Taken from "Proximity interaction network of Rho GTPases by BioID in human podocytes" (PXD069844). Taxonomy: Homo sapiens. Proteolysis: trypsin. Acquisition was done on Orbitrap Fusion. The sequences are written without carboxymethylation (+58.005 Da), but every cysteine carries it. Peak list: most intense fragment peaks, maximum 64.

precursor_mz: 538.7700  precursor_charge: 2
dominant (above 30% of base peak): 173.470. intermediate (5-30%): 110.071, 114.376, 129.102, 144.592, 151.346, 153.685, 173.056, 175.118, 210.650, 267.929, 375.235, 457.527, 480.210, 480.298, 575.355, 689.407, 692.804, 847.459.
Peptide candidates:
  DGGGTNSITVR (prob. 0.99)
Formula: C42H73N15O18; Theoretical neutral mass: 1075.5258 Da; Precursor mass error: -0.3 ppm; Share of listed intensity explained: 32%; Measured neutral mass: 1075.525 Da
Identified fragments: b2 = 173.056, y1 = 175.118, y3 = 375.235, y5 = 575.355, y6 = 689.407, y8 = 847.459